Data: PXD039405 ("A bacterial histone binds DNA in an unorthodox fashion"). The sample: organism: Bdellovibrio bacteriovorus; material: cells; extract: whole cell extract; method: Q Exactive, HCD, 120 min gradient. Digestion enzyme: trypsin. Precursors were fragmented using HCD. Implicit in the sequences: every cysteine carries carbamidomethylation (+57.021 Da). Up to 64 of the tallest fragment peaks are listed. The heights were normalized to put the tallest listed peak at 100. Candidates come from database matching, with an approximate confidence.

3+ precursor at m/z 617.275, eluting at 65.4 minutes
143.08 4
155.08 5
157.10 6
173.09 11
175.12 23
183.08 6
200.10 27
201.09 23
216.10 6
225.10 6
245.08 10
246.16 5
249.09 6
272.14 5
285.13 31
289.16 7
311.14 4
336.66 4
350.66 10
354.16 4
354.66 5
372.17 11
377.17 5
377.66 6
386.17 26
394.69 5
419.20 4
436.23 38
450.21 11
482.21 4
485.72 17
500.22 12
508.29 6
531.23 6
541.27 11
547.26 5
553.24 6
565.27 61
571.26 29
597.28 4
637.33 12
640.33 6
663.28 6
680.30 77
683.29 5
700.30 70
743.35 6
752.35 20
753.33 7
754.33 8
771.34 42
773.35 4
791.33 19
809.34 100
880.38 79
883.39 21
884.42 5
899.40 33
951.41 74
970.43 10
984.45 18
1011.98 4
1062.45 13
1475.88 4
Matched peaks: 175.12 is y1 +R, 289.16 is y2 +N, 436.23 is y3 +F, 565.27 is y4 +E, 680.30 is y5 +D, 809.34 is y6 +E, 880.38 is y7 +A, 951.41 is y8 +A, 285.13 is b2 +FH, 372.17 is b3 +S, 500.22 is b4 +Q, 571.26 is b5 +A, 700.30 is b6 +E, 350.66 is b6²⁺, 771.34 is b7 +A, 386.17 is b7²⁺, 899.40 is b8 +Q, 450.21 is b8²⁺, 970.43 is b9 +A, 485.72 is b9²⁺, 272.14 is y2-NH3, 419.20 is y3-NH3, 547.26 is y4-H2O, 663.28 is y5-NH3, 791.33 is y6-H2O, 1062.45 is y9-NH3, 531.23 is y9-H2O²⁺, 354.16 is b3-H2O, 482.21 is b4-H2O, 553.24 is b5-H2O, 753.33 is b7-H2O, 377.17 is b7-H2O²⁺, 377.66 is b7-NH3²⁺, 743.35 is a7, 143.08 is int AA, 173.09 is int AE-CO, 183.08 is int AE-H2O, 200.10 is int QA, 201.09 is int AE, 216.10 is int SQ, 225.10 is int HS, 245.08 is int ED
Top hit: FHSQAEAQAAEDEFNR (confident)
Mods: none
Formula: C78H112N24O29
Theoretical neutral mass: 1848.8027 Da
Intensity explained: 85%
Cleavages seen: 14 of 15
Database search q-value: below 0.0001
Protein's organism: Bdellovibrio bacteriovorus
Order taken from the database: F1-H2